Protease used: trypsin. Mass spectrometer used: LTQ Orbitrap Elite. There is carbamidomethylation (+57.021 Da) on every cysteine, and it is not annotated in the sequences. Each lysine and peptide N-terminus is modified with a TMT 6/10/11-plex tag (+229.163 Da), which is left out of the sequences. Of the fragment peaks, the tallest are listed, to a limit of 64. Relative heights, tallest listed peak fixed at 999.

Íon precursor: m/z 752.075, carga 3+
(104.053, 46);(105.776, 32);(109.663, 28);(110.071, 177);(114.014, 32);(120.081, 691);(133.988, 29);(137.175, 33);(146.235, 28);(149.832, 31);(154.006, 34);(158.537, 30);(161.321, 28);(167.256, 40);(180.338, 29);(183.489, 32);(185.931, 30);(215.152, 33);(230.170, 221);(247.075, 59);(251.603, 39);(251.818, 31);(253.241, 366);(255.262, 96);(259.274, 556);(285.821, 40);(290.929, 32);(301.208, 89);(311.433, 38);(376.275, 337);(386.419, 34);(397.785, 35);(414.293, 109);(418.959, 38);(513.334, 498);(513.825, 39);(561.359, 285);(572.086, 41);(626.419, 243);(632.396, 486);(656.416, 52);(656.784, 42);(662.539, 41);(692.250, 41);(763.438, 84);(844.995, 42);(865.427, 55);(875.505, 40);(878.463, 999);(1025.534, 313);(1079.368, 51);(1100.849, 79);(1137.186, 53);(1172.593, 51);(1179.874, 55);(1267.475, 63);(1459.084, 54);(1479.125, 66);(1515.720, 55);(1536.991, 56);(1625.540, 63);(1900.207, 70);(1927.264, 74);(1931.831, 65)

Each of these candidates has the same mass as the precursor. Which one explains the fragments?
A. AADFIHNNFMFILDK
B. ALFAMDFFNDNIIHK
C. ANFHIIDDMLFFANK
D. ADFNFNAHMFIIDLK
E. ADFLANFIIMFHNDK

Selected: B, ALFAMDFFNDNIIHK.

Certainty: almost certain
Annotation: immonium M = 104.05 | immonium H = 110.07 | immonium F = 120.08 | intact tag = 230.17 | int. MD = 247.08 | b1 = 301.21 | y1 = 376.28 | b2 = 414.29 | y2 = 513.33 | b3 = 561.36 | y3 = 626.42 | b4 = 632.40 | b5 = 763.44 | b6 = 878.46 | b7 = 1025.53 | b8 = 1172.59 | b11 = 1515.72